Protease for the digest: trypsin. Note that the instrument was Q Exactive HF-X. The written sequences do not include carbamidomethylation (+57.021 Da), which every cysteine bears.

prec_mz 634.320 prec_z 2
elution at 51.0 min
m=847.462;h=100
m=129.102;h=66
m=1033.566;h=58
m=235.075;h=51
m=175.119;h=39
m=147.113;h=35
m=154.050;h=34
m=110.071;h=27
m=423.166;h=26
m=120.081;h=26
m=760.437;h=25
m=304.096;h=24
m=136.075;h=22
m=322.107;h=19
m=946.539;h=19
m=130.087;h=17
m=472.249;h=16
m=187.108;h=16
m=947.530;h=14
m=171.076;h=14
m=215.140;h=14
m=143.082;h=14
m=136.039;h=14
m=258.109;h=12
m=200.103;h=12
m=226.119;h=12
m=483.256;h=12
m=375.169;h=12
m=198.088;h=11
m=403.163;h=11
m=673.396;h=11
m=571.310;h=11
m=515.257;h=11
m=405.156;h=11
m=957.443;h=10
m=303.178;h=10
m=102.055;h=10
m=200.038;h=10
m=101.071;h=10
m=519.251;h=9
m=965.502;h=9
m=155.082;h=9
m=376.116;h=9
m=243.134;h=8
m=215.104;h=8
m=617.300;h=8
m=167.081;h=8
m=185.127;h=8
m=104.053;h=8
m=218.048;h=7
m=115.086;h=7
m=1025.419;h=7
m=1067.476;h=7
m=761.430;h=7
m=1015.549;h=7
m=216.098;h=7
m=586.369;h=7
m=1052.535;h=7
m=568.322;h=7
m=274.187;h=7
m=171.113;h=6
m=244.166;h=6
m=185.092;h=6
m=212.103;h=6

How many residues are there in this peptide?
The peptide is 12 residues long.

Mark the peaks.
175.119	y1 +R
274.187	y2 +V
586.369	y5 +VNV
673.396	y6 +S
760.437	y7 +S
847.462	y8 +S
946.539	y9 +V
1033.566	y10 +S
235.075	b2 +SM(+15.99)
322.107	b3 +S
1015.549	y10-H2O
171.076	b2-CH4SO
258.109	b3-CH4SO
304.096	b3-H2O
403.163	b4-H2O
104.053	imm M

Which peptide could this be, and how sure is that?
  SM(+15.99)SVSSSVNVVR, firm

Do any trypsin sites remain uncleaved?
No.